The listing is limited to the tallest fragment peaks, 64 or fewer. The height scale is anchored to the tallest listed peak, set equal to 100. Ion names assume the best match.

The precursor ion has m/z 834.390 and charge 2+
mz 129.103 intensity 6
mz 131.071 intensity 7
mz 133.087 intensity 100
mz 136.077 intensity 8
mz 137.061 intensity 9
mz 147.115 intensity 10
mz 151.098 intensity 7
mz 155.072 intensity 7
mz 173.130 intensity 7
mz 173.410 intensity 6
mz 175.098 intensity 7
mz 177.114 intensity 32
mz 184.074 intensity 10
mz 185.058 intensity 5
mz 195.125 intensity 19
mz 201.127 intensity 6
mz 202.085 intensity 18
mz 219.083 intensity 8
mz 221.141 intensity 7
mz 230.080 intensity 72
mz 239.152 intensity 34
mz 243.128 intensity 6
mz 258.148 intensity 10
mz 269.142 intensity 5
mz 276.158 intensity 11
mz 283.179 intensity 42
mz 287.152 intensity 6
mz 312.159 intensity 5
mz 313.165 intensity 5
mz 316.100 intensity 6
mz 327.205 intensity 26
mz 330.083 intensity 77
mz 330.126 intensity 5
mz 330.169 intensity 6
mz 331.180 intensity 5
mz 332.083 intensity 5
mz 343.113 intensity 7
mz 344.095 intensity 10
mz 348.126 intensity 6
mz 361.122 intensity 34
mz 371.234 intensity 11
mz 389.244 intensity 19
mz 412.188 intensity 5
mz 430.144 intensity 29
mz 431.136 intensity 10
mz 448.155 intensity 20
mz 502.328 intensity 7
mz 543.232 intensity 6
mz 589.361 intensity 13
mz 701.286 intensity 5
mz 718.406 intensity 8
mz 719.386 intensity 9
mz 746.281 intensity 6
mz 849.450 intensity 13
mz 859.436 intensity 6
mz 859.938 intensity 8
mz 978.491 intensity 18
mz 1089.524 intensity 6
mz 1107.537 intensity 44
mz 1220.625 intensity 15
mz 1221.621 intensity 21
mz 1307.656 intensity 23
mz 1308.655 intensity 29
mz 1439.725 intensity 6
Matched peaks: y_1-H2O = 129.10; y_1 = 147.12; internal-SI-CO = 173.13; internal-SI = 201.13; a_2 = 202.09; internal-MS = 219.08; b_2 = 230.08; y_2-H2O = 258.15; y_2 = 276.16; internal-SIE-H2O = 312.16; internal-SIE = 330.17; b_3-H2O = 343.11; b_3-NH3 = 344.10; internal-MES = 348.13; b_3 = 361.12; y_3-H2O = 371.23; y_3 = 389.24; b_4-H2O = 430.14; b_4 = 448.16; y_4 = 502.33; b_5-H2O = 543.23; y_5 = 589.36; y_6 = 718.41; y_7 = 849.45; y_8 = 978.49; y_9-H2O = 1089.52; y_9 = 1107.54; y_10 = 1220.63; y_10 iso1 = 1221.62; y_11 = 1307.66; y_11 iso1 = 1308.66
Putative IDs:
#1 NDMSIEEMESLIEK, probability 0.99
Bonds covered: 12 of 13 | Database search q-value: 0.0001

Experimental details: The proteins were cleaved with trypsin. The mass spectrometer used was Orbitrap Fusion, with HCD as the fragmentation method.